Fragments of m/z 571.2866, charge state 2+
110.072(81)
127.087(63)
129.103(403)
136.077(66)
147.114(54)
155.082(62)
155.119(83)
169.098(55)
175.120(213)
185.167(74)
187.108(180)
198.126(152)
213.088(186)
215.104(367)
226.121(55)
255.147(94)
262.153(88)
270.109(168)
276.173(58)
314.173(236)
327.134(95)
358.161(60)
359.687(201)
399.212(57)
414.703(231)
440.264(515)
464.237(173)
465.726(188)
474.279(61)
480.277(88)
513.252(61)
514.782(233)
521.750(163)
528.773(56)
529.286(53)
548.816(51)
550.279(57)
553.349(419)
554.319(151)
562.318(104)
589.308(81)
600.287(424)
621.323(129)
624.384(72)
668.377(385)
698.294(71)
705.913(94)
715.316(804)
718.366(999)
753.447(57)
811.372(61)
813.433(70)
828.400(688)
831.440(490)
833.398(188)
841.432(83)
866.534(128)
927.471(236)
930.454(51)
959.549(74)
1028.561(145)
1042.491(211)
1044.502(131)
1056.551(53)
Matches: {"VDVLDSNHSR": 0.99}
PTMs: none | Elemental formula: C46H76N16O18 | Calculated mass: 1140.5523 Da | Error: +5.5 ppm | Share of listed intensity explained: 38% | Cleavages seen: 9 of 9 | Observed mass: 1140.559 Da | Specificity: one end was not made by the enzyme | Residues whose order the peaks leave open: none
Peak labels:
110.072(81) H immonium
127.087(63) ?
129.103(403) ?
136.077(66) ?
147.114(54) ?
155.082(62) ?
155.119(83) ?
169.098(55) ?
175.120(213) y1
185.167(74) ?
187.108(180) a2
198.126(152) ?
213.088(186) ?
215.104(367) b2
226.121(55) ?
255.147(94) ?
262.153(88) y2
270.109(168) ?
276.173(58) ?
314.173(236) b3
327.134(95) ?
358.161(60) y6++
359.687(201) ?
399.212(57) y3
414.703(231) y7++
440.264(515) ?
464.237(173) y8++
465.726(188) ?
474.279(61) ?
480.277(88) ?
513.252(61) y4
514.782(233) ?
521.750(163) y9++
528.773(56) ?
529.286(53) ?
548.816(51) ?
550.279(57) ?
553.349(419) ?
554.319(151) ?
562.318(104) ?
589.308(81) ?
600.287(424) y5
621.323(129) ?
624.384(72) ?
668.377(385) ?
698.294(71) y6-NH3
705.913(94) ?
715.316(804) y6
718.366(999) ?
753.447(57) ?
811.372(61) y7-NH3
813.433(70) ?
828.400(688) y7
831.440(490) ?
833.398(188) ?
841.432(83) ?
866.534(128) ?
927.471(236) y8
930.454(51) ?
959.549(74) ?
1028.561(145) ?
1042.491(211) y9
1044.502(131) ?
1056.551(53) ?

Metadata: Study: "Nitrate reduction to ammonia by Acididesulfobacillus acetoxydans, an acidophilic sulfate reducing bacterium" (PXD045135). Source organism: Acididesulfobacillus acetoxydans. The digestion used trypsin. Precursors were fragmented using HCD; instrument: Orbitrap Exploris 480.